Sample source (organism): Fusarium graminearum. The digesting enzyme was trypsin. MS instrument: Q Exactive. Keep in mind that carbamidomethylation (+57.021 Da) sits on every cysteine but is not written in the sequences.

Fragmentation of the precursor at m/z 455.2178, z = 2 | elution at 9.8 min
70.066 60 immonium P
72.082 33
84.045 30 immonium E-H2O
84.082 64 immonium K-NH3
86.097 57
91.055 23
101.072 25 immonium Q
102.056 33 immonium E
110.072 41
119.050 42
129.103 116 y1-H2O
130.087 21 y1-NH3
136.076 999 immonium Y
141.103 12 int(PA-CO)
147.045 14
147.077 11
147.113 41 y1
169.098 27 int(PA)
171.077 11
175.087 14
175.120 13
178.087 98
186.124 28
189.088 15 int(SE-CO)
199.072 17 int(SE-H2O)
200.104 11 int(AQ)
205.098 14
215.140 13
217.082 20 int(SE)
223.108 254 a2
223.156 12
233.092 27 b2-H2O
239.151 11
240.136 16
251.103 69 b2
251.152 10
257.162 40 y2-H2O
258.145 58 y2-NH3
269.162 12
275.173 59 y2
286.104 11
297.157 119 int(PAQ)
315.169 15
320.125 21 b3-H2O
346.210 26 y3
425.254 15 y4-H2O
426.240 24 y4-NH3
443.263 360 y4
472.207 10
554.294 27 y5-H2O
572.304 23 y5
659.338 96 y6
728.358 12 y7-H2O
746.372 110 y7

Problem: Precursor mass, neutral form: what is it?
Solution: The m/z less the proton mass (1.00728), all multiplied by 2, is 908.421 Da.

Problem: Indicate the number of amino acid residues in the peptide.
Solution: Length: 8 residues.

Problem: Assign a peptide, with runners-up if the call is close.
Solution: {"YSSEPAQK": "confident"}

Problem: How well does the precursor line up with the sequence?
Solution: A theoretical m/z of 455.2193 puts the error at -3.2 ppm.